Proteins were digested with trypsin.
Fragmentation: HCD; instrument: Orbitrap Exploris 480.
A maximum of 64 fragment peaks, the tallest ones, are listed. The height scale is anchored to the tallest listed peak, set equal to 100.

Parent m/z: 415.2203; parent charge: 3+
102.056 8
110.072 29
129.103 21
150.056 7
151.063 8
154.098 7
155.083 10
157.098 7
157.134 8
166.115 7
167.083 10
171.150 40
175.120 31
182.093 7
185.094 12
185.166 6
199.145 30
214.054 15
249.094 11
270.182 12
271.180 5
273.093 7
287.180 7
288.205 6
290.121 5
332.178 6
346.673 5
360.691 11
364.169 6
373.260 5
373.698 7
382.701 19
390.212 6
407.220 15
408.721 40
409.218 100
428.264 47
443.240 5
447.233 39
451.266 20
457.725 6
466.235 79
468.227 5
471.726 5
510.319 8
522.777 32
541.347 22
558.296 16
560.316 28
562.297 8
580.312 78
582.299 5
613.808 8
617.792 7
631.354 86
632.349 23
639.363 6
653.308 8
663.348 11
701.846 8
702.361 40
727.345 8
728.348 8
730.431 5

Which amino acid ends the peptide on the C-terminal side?
R (arginine).

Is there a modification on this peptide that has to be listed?
The answer is no.

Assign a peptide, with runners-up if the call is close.
QAIDNEIERR (confidence 0.99)

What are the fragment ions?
[(409.218, "parent-H2O+++"), (466.235, "y7++"), (408.721, "y6++"), (522.777, "y8++"), (175.120, "y1+"), (558.296, "y9++"), (102.056, "E immonium"), (166.115, "y2++"), (182.093, "b2-H2O+"), (287.180, "y4++"), (457.725, "y7-NH3++"), (443.240, "y3-NH3+")]
Probably mixed in: VVALGGTGR [z=2] - b2+ 199.145, b3+ 270.182, y4+ 390.212, y5+ 447.233, y6+ 560.316, y7+ 631.354